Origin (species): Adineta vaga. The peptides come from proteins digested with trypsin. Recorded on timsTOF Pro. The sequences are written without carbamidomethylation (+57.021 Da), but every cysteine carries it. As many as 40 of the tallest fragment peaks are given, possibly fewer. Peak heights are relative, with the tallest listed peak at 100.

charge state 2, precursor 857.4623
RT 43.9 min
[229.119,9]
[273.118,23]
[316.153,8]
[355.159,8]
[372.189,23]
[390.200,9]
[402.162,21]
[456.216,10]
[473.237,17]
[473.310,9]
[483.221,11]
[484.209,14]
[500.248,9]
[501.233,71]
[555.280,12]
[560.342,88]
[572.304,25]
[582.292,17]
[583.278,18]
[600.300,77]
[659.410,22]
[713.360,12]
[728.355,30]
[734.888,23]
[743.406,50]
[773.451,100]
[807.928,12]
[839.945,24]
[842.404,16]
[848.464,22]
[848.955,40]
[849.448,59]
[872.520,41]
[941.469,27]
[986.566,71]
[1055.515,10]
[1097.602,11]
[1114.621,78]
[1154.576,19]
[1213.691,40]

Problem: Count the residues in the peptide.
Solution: Its length is 16 residues.

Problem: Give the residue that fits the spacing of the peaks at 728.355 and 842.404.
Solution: Gap 114.049: asparagine (N), residue mass 114.043.

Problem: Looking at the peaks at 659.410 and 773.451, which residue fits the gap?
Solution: Gap 114.041: asparagine (N), residue mass 114.043.

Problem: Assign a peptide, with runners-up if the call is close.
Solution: VESGQVQNVNVSNIVK (0.99)

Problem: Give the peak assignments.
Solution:
* 473.310 = y4
* 560.342 = y5
* 659.410 = y6
* 773.451 = y7
* 872.520 = y8
* 986.566 = y9
* 1114.621 = y10
* 1213.691 = y11
* 743.406 = y14++
* 807.928 = y15++
* 229.119 = b2
* 316.153 = b3
* 501.233 = b5
* 600.300 = b6
* 728.355 = b7
* 842.404 = b8
* 941.469 = b9
* 1055.515 = b10
* 1154.576 = b11
* 1097.602 = y10-NH3
* 734.888 = y14-NH3++
* 355.159 = b4-H2O
* 483.221 = b5-H2O
* 484.209 = b5-NH3
* 582.292 = b6-H2O
* 583.278 = b6-NH3
* 473.237 = a5
* 572.304 = a6
* 848.464 = precursor-H2O++
* 848.955 = precursor-NH3++
* 273.118 = internal SGQ
* 372.189 = internal SGQV
* 402.162 = internal ESGQ

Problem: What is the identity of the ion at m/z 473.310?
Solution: You are looking at y4 at m/z 473.310, which corresponds to the last 4 residues (NIVK), charge 1+.

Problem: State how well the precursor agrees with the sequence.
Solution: The deviation from the calculated m/z of 857.4601 is +2.5 ppm.

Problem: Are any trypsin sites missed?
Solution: No.

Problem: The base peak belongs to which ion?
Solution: m/z 773.451 represents y7, namely the last 7 residues (NVSNIVK), charge 1+.